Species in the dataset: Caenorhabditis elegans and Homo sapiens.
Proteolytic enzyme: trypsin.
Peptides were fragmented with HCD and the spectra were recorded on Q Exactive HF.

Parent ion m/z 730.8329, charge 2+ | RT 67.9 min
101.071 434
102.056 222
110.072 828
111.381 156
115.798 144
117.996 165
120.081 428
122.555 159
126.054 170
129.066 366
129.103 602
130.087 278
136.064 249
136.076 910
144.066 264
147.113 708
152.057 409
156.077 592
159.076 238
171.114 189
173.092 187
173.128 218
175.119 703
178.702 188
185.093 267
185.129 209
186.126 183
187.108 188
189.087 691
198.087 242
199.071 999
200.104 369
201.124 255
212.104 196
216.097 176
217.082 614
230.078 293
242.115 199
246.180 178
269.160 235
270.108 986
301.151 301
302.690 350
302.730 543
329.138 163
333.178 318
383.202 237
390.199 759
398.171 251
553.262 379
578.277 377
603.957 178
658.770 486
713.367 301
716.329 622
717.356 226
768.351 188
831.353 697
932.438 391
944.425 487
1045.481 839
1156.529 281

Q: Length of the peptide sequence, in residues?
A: It has 13 residues.

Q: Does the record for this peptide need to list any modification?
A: No, none.

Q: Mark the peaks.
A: 147.113 [y1] | 333.178 [y3] | 390.199 [y4] | 553.262 [y5] | 716.329 [y6] | 831.353 [y7] | 1045.481 [y9] | 217.082 [b2] | 129.103 [y1-H2O] | 130.087 [y1-NH3] | 199.071 [b2-H2O] | 270.108 [b3-H2O] | 398.171 [b4-H2O] | 189.087 [a2] | 173.092 [int(TA)] | 200.104 [int(AQ)] | 301.151 [int(TAQ)] | 101.071 [imm(Q)] | 102.056 [imm(E)] | 136.076 [imm(Y)]

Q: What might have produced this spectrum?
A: DTAQTLDYYGGEK
How sure: almost certain
Close rivals: none found